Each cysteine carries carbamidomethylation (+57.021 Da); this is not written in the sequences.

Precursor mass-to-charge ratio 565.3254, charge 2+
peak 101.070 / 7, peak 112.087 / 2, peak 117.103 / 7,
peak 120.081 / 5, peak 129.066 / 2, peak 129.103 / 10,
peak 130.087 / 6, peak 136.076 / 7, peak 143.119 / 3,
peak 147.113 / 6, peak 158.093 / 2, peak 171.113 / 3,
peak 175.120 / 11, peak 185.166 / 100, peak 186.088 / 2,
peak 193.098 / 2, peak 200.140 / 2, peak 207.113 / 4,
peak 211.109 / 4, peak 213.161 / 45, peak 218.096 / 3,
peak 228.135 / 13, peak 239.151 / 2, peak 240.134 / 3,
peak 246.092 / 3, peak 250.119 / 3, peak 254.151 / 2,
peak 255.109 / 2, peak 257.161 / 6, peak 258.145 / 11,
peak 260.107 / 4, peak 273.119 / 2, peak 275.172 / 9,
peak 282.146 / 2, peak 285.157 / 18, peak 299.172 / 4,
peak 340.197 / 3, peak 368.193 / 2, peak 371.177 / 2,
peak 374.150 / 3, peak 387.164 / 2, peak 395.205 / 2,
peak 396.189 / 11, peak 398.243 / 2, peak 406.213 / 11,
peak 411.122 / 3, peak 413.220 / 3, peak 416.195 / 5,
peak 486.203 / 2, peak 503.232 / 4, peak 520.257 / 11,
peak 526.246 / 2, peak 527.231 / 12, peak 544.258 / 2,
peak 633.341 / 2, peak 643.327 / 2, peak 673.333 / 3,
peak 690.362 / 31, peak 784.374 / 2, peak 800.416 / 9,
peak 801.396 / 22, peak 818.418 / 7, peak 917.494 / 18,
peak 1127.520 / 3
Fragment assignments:
129.103  y1-H2O
130.087  y1-NH3
143.119  GL-CO internal
147.113  y1
158.093  QG-CO internal
171.113  GL internal
185.166  a2
186.088  QG internal
200.140  VQ-CO internal
213.161  b2
218.096  NM-CO internal
228.135  VQ internal
246.092  NM internal
257.161  y2-H2O
258.145  y2-NH3
260.107  MQ internal
275.172  y2
285.157  VQG internal
299.172  QGL internal
374.150  NMQ internal
398.243  IVQG internal
406.213  y3
416.195  GLNM internal
503.232  y4-NH3
520.257  y4
633.341  y5
673.333  y6-NH3
690.362  y6
801.396  y7-NH3
818.418  y7
917.494  y8
Plausible peptides:
- VIVQGLNMQK [99%]
PTMs: none
Elemental formula: C49H88N14O14S
Monoisotopic mass: 1128.6325 Da
Precursor error: +3.3 ppm
Intensity explained: 74%
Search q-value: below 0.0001
Measured neutral mass: 1128.636 Da
Residues the ladder does not order: V1-I2

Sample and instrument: Proteins were proteolysed with trypsin. These spectra were measured on Q Exactive.